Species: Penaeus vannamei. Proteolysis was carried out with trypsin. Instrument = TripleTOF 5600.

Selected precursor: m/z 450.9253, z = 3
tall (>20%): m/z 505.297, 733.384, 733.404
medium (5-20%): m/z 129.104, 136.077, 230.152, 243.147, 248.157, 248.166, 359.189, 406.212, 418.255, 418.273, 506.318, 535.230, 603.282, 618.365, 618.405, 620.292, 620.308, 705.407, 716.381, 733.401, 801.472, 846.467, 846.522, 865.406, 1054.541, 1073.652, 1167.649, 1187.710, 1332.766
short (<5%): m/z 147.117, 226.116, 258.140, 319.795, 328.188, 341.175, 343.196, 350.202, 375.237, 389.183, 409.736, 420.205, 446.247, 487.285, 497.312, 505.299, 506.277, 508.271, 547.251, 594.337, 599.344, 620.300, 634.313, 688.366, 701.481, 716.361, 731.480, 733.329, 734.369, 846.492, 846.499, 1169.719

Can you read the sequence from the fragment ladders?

The precursor has m/z 450.9253 and charge 3+, which gives a neutral mass of 1349.754 Da.

y ladder as read from the C-terminus, with water plus a proton (19.018) as the base:
y2 248.157: +229.139 = a gap that could be K + T
y4 418.273: +170.116 = a gap that could be A + V, or G + L/I
y5 505.297: +87.024 = S
y7 731.480: +226.183 = a gap consistent with L/I + L/I
y8 846.492: +115.012 = D
y10 1073.652: +227.160 = a gap that could be K + V
y11 1187.710: +114.058 = N
Interval from the last y ion to the full peptide (MH+): 163.05 = Y

b ions in order from the N-terminus, measured from a proton (1.007):
b? 406.212: +405.205 = a gap, not read here
b? 620.300: +214.088 = a gap that could be D + V
b? 733.384: +113.084 = L/I
b? 846.467: +113.083 = L/I

Across the two ladders, b 406.212 to the complement of y 1073.652: 128.10 = K
Across the two ladders, b 406.212 to the complement of y 846.492: 99.06 = V

Reading, N- to C-terminus: YNKVDLLS(170.116 Da)(229.139 Da) (unresolved stretches are given as masses). Any L could be I.

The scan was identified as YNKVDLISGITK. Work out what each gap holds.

170.116 = GI (calculated 170.106)
229.139 = TK (calculated 229.143)
Calculated mass 1349.755 Da; observed 1349.754 Da.

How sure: secure
Fragment matches: y5+ = 505.297; b6+ = 733.384; imm(Y) = 136.077; y4+ = 418.273; y11+ = 1187.710; y1-H2O+ = 129.104; y2-H2O+ = 230.152; y2+ = 248.157; b5-NH3+ = 603.282; b7+ = 846.467; y10+ = 1073.652; b3+ = 406.212; NK internal = 243.147; b5+ = 620.300; VDL internal = 328.188; KVD internal = 343.196; y7+ = 731.480; y8+ = 846.492; b3-NH3+ = 389.183; b6-NH3+ = 716.361; y5-H2O+ = 487.285